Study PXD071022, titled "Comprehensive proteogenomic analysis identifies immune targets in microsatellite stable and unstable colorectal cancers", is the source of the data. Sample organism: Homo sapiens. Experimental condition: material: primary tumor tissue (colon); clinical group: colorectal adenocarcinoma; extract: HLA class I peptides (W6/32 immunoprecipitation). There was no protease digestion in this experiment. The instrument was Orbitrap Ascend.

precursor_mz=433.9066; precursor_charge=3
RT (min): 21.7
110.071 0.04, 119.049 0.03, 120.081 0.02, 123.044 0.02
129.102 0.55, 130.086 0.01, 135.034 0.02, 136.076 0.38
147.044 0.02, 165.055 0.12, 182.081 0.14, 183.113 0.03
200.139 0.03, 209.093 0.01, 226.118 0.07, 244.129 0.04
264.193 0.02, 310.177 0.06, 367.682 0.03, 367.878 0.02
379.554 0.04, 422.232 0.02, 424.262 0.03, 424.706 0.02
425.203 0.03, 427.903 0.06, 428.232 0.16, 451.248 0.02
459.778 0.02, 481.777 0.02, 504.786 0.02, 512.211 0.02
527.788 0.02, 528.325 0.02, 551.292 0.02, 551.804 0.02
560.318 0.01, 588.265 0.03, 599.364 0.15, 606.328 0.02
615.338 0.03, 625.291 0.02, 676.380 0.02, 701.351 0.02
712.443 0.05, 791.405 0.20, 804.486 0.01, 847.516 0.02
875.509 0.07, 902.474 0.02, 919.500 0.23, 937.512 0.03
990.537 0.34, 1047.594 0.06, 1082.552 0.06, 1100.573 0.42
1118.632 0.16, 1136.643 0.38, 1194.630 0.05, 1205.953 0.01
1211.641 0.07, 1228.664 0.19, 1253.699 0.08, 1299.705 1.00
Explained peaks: y1 +Y 182.081 | y2 +K 310.177 | y3 +D 425.203 | y4 +Y 588.265 | y5 +I 701.351 | y8 +KRD 1100.573 | y9 +K 1228.664 | b2 +AK 200.139 | b5 +KRD 599.364 | b6 +I 712.443 | b7 +Y 875.509 | b8 +D 990.537 | b9 +K 1118.632 | y9-NH3 1211.641 | y9-NH3++ 606.328 | b2-NH3 183.113 | a7 847.516 | precursor-H2O+++ 427.903 | precursor-NH3+++ 428.232 | precursor 1299.705 | internal DK 244.129 | internal KKRD 528.325 | imm(Y) 136.076
Leading candidate: AKKRDIYDKY (99%)
Elemental formula: C59H94N16O17
Calculated monoisotopic mass: 1298.6983 Da
Bond coverage: 7 of 9
Protein: DnaJ homolog subfamily B member 6 (DNAJB6, O75190)
Position in protein: 59-68
Neutral mass: 1298.698 Da
Order not shown by the fragments: K3-D5